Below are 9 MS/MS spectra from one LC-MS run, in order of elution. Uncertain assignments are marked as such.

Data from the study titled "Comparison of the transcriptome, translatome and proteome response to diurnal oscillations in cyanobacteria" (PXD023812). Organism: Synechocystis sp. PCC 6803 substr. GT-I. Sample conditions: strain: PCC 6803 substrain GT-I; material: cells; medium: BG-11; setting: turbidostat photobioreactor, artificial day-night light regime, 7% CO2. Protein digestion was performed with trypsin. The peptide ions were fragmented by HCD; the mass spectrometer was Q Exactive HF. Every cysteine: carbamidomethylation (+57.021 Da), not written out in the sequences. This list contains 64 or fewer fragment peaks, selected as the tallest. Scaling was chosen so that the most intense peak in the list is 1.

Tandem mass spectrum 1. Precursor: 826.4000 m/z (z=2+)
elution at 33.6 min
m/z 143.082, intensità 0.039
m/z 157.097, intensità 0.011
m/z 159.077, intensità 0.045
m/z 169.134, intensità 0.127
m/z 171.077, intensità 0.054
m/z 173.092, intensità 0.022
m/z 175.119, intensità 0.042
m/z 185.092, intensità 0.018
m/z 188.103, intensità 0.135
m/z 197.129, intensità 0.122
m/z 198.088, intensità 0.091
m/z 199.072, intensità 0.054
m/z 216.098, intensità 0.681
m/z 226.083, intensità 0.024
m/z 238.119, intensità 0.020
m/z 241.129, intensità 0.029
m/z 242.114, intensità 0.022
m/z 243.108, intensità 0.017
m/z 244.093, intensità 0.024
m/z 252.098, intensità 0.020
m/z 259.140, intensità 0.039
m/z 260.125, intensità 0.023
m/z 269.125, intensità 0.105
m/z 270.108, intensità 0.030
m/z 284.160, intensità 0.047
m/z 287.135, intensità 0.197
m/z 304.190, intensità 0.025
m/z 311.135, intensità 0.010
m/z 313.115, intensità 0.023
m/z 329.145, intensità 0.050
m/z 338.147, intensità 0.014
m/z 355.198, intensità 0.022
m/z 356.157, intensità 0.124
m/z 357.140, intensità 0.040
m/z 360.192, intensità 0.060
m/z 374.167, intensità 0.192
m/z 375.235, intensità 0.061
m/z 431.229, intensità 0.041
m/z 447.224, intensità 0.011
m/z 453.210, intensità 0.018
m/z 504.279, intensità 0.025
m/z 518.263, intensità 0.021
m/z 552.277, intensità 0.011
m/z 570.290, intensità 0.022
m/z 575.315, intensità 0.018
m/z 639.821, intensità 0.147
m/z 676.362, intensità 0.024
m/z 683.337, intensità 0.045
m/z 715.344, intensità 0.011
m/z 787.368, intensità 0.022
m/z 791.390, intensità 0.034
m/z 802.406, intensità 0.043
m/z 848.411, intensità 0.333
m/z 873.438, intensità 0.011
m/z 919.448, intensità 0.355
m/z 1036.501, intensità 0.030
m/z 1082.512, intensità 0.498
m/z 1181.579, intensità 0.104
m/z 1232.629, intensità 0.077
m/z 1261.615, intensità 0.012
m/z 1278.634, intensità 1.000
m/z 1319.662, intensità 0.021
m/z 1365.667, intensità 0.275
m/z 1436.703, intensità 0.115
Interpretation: unassigned
Observed mass: 1650.785 Da

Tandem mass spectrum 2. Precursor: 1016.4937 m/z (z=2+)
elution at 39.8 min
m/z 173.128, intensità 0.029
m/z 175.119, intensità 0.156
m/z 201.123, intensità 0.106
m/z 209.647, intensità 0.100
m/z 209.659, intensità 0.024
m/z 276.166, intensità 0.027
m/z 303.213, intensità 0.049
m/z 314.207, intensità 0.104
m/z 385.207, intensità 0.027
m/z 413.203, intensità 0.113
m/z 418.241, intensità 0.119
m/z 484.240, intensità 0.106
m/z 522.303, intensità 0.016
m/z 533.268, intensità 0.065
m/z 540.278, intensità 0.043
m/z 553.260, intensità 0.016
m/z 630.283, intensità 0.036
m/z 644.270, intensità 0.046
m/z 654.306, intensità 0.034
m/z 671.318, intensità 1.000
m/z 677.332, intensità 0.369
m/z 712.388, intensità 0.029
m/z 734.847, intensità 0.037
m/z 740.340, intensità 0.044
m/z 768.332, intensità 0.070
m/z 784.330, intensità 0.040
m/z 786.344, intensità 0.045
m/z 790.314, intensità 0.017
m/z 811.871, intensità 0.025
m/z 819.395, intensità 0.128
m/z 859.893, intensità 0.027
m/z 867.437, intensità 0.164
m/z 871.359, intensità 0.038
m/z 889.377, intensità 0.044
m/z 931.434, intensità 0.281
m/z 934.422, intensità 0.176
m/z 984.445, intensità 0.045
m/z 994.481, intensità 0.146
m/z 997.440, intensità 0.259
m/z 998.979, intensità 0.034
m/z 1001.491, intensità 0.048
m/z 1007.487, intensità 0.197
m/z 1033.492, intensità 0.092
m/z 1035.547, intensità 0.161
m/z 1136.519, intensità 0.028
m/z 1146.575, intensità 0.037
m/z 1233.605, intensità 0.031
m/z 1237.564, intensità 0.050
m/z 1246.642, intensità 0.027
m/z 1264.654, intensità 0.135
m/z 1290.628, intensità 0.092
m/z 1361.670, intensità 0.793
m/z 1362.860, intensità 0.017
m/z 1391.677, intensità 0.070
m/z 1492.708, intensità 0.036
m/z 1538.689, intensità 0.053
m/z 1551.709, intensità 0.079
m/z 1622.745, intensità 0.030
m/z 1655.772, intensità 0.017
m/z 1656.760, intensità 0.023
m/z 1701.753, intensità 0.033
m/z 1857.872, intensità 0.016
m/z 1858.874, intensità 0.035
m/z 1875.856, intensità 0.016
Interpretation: unassigned
Observed mass: 2030.973 Da

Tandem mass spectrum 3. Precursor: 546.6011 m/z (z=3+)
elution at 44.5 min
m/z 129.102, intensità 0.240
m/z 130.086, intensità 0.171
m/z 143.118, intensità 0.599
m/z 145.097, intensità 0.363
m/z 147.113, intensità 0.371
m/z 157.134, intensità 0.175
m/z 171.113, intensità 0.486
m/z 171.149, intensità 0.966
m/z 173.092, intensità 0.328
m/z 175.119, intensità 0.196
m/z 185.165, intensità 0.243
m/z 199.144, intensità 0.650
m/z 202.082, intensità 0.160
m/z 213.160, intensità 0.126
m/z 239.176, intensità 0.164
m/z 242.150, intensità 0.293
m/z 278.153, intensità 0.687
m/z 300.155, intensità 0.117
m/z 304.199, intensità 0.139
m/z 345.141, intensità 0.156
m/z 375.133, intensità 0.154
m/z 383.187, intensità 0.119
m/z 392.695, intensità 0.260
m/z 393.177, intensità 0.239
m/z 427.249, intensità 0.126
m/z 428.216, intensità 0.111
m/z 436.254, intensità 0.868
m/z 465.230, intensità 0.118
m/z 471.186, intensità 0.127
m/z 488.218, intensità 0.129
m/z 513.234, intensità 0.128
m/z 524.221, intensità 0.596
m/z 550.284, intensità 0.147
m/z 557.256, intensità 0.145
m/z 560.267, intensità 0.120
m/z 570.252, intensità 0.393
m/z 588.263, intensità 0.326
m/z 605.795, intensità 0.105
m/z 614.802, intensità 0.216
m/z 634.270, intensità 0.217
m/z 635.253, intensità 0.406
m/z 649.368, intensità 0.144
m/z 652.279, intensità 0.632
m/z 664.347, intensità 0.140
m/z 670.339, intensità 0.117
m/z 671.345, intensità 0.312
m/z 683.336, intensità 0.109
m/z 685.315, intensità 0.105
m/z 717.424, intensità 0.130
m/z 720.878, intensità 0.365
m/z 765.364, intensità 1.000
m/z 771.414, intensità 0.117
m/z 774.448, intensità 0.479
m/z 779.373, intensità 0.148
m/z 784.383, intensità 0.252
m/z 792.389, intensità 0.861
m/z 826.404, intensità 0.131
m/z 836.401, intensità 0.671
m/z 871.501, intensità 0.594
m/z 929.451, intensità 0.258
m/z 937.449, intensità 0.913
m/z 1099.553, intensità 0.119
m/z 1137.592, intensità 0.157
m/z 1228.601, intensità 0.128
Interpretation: VAGTDSGITALQMDMK
Probability correct: 99%
Precursor mass error: +0.9 ppm
Intensity explained: 52%
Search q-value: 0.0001
Source protein: Polyribonucleotide nucleotidyltransferase (pnp, P72659)
Observed mass: 1636.781 Da
Order not fixed by the main ion series: V1-A2, G3-G7
Fragment annotation:
147.113  y1 +K
278.153  y2 +M
393.177  y3 +D
524.221  y4 +M
652.279  y5 +Q
765.364  y6 +L
383.187  y6^2
836.401  y7 +A
937.449  y8 +T
171.113  b2 +VA
588.263  b7
129.102  y1-H2O
130.086  y1-NH3
634.270  y5-H2O
635.253  y5-NH3
513.234  b6-H2O
570.252  b7-H2O
683.336  b8-H2O
784.383  b9-H2O
143.118  a2
560.267  a7
145.097  int. TA-CO
173.092  int. TA
242.150  int. LQ
345.141  int. AGTD
375.133  int. QMD
488.218  int. LQMD
Another precursor seems to contribute: VVVIEGLHPLYDER/3 at m/z 546.97, with y1 175.119, b2 199.144, y6 792.389, y7 929.451, y9 1099.553, y10 1228.601

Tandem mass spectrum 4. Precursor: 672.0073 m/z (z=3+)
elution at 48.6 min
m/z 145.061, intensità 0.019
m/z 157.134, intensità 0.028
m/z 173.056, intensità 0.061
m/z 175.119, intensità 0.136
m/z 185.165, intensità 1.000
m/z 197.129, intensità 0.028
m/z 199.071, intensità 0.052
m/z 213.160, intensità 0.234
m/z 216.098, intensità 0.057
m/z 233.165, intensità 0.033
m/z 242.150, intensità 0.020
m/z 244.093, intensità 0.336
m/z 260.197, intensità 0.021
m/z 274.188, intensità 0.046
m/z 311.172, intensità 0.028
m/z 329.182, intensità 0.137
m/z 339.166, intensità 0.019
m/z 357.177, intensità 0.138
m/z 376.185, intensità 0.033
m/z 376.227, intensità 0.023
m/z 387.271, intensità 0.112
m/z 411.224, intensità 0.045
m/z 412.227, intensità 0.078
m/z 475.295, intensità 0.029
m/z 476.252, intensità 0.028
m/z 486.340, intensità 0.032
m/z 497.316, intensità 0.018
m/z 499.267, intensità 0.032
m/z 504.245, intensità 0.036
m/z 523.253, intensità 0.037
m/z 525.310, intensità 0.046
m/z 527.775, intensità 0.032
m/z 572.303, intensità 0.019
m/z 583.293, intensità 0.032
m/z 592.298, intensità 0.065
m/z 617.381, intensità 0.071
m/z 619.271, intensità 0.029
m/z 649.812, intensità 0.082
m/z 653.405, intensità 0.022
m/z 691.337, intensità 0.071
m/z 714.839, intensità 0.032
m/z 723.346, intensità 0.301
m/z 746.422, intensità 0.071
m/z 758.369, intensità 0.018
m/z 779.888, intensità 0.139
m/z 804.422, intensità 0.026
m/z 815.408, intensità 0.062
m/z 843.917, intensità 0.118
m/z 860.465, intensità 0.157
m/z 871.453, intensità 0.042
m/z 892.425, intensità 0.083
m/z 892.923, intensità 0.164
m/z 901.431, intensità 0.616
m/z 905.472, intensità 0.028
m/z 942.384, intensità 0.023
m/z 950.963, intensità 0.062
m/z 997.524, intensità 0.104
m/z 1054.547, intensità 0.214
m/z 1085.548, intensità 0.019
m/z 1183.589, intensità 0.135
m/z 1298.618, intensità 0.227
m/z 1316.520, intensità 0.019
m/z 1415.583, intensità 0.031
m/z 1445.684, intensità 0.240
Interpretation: no peptide assigned
Observed mass: 2013.000 Da

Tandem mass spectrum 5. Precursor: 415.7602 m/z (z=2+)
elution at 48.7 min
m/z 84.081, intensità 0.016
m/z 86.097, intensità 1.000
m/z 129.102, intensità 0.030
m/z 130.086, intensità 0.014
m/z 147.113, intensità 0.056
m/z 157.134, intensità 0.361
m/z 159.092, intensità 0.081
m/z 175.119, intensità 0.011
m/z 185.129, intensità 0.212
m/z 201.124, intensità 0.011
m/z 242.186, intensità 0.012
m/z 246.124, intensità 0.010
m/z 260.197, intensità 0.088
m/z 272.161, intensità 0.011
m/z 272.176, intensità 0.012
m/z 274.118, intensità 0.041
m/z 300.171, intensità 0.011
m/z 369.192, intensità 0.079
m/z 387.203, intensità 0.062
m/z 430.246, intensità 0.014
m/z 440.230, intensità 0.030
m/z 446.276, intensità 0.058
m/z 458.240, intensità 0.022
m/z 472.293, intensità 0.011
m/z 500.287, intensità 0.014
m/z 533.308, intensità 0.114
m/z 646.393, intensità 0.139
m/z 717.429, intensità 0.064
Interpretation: LALSWLK
Probability correct: 99%
Precursor mass error: -0.4 ppm
Intensity explained: 97%
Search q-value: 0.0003
Source protein: Glycine--tRNA ligase beta subunit (glyS, Q55690)
Observed mass: 829.506 Da
Order not fixed by the main ion series: none
Fragment annotation:
147.113  y1 +K
260.197  y2 +L
446.276  y3 +W
533.308  y4 +S
646.393  y5 +L
717.429  y6 +A
185.129  b2 +LA
129.102  y1-H2O
130.086  y1-NH3
242.186  y2-H2O
157.134  a2
201.124  int. LS
246.124  int. SW-CO
272.161  int. ALS
272.176  int. WL-CO
274.118  int. SW
300.171  int. WL
369.192  int. LSW-H2O
387.203  int. LSW
458.240  int. ALSW
500.287  int. LSWL
84.081  immonium K-NH3
86.097  immonium L/I
159.092  immonium W

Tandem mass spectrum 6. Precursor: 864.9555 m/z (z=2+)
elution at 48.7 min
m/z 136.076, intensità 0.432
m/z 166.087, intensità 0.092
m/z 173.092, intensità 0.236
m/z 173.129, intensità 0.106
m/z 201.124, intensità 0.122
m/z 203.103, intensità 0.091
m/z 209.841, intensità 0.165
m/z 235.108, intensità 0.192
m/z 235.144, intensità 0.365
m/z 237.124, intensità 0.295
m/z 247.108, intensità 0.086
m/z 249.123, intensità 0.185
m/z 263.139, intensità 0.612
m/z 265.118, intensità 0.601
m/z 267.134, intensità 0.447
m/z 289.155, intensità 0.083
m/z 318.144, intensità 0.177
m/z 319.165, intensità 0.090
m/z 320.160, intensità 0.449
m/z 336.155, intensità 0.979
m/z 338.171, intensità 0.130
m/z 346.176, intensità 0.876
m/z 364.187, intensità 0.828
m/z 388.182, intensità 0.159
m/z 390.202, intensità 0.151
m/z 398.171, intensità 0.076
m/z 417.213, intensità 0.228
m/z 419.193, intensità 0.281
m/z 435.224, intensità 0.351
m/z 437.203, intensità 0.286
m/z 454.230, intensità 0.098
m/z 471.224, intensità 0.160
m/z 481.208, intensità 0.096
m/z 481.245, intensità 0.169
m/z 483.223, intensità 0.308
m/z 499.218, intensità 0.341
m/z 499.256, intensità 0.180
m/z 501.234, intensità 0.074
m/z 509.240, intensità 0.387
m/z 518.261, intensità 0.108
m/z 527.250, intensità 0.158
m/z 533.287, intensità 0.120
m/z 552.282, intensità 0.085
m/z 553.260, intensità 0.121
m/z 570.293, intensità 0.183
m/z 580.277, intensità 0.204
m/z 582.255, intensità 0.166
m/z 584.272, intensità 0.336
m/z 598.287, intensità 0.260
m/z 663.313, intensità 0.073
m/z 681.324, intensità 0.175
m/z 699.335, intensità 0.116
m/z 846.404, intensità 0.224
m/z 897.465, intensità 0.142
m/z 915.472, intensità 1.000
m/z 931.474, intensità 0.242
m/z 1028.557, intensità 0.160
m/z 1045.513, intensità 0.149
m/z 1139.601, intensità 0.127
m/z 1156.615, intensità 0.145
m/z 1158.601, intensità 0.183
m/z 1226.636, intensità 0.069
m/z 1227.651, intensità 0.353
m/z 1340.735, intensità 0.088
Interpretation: TTGQIAQIPIGDAMVGR selected as M+1
Probability correct: 85%
Not ruled out: other, probability 15%
Intensity explained: 15%
Observed mass: 1727.896 Da (M+1 peak)
Order not fixed by the main ion series: G3-Q4, P9-D12, A13-R17
Fragment annotation:
533.287  y5
915.472  y9
1028.557  y10 +I
1156.615  y11 +Q
1227.651  y12 +A
1340.735  y13 +I
203.103  b2 +TT
388.182  b4 +GQ
897.465  y9-H2O
570.293  y11-NH3^2

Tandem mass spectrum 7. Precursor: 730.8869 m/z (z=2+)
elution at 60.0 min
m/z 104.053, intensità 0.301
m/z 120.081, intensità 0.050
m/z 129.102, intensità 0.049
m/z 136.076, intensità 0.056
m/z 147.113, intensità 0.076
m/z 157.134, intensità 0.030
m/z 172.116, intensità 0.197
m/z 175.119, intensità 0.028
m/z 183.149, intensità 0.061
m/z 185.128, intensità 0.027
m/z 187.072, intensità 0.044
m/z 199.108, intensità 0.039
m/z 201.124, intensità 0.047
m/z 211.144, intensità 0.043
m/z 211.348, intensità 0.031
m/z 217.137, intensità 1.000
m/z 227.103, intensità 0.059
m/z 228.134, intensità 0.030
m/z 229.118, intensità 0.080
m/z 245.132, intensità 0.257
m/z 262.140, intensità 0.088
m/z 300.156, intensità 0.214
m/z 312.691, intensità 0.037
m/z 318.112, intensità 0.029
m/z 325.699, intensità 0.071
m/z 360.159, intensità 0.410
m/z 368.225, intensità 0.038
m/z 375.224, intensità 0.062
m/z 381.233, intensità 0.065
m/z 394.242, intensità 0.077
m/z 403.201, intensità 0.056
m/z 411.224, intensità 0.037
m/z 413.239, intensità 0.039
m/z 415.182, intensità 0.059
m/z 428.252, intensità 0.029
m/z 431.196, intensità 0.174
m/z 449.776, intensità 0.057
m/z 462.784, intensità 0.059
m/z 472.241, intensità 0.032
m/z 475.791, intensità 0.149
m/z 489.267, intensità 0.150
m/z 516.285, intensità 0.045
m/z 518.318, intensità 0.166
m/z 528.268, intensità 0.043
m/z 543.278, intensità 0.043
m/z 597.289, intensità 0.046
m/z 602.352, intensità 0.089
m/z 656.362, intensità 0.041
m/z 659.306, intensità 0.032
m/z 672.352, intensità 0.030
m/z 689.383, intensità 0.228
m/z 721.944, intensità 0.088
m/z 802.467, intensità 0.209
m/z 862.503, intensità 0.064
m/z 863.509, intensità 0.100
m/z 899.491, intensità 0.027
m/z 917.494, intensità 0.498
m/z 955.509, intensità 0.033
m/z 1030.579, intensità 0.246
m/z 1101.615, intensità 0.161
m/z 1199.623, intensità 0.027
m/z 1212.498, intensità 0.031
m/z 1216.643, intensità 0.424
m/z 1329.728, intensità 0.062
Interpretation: MLDALDLSLNLDK
Probability correct: 99%
Precursor mass error: +0.0 ppm
Intensity explained: 74%
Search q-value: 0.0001
Source protein: Slr1363 protein (slr1363, P73537)
Observed mass: 1459.759 Da
Order not fixed by the main ion series: none
Fragment annotation:
147.113  y1 +K
262.140  y2 +D
375.224  y3 +L
489.267  y4 +N
602.352  y5 +L
689.383  y6 +S
802.467  y7 +L
917.494  y8 +D
1030.579  y9 +L
1101.615  y10 +A
1216.643  y11 +D
1329.728  y12 +L
245.132  b2 +ML
360.159  b3 +D
431.196  b4 +A
659.306  b6 +LD
129.102  y1-H2O
472.241  y4-NH3
672.352  y6-NH3
899.491  y8-H2O
656.362  y12-H2O^2
217.137  a2
403.201  a4
157.134  int. AL-CO
185.128  int. AL
187.072  int. DA
201.124  int. LS
228.134  int. LN
229.118  int. LD
300.156  int. LDA
413.239  int. LDAL
415.182  int. DALD
428.252  int. LSLN
104.053  immonium M

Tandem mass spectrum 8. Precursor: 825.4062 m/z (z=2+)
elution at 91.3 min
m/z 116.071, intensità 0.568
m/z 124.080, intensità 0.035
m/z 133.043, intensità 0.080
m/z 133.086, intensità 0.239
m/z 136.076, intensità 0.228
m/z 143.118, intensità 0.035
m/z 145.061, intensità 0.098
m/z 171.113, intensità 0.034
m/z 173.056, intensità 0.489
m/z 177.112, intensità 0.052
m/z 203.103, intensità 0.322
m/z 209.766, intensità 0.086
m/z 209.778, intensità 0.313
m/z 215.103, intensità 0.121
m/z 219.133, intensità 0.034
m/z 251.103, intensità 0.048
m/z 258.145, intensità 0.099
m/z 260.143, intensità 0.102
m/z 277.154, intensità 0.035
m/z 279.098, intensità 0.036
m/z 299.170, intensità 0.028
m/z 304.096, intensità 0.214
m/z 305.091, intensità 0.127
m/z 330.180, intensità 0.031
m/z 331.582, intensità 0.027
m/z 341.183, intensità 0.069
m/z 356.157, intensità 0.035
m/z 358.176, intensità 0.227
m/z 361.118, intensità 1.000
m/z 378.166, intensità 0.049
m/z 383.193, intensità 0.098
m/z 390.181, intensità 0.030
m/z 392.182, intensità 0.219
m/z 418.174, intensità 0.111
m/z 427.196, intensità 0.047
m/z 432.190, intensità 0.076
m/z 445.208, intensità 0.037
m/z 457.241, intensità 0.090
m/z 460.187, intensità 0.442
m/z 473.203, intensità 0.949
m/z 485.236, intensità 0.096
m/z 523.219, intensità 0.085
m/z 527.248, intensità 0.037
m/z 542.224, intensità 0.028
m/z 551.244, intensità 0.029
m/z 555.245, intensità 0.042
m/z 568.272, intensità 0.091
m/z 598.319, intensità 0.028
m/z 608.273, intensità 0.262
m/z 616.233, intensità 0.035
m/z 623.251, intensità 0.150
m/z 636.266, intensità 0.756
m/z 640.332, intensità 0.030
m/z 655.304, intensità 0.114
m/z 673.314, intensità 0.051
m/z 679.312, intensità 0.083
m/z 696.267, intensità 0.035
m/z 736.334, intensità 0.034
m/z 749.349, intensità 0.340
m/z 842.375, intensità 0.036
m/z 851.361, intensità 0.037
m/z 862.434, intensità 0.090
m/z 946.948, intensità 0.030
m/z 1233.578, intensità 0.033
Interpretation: [Gln->pyro-Glu]-QFVDYLIGEQGLTSP
Probability correct: 99%
Precursor mass error: -0.4 ppm
Intensity explained: 44%
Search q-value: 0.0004
Source protein: Slr0930 protein (slr0930, Q55502)
Observed mass: 1648.798 Da
Order not fixed by the main ion series: Q1-V3, G8-G11, L12-T13
Fragment annotation:
116.071  y1 +P
203.103  y2 +S
358.176  b3 +[Gln->pyro-Glu]-QFV
473.203  b4 +D
636.266  b5 +Y
749.349  b6 +L
862.434  b7 +I
1233.578  b11
330.180  a3
445.208  a4
608.273  a5
299.170  int. QGL
378.166  int. VDY
392.182  int. DYL
136.076  immonium Y

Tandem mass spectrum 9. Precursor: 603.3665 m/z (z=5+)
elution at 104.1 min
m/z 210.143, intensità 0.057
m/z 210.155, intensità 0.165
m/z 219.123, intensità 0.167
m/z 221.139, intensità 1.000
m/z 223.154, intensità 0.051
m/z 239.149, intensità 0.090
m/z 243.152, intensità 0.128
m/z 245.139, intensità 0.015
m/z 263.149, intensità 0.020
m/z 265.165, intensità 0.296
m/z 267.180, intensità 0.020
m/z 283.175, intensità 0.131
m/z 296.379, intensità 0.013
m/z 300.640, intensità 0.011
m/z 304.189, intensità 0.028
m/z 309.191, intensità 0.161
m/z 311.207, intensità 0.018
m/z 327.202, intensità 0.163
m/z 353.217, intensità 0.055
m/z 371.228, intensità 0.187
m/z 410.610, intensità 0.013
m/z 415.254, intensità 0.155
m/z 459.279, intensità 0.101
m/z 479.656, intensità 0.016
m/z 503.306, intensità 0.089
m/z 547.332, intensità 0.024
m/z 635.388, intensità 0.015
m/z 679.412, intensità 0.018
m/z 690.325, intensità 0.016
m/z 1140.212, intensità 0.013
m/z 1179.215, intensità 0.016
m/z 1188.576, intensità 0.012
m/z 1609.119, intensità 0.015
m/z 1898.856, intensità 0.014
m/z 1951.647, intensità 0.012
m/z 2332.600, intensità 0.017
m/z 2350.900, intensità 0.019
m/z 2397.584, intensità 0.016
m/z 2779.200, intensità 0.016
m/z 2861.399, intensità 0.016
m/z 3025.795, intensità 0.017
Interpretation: no reliable match
Observed mass: 3011.796 Da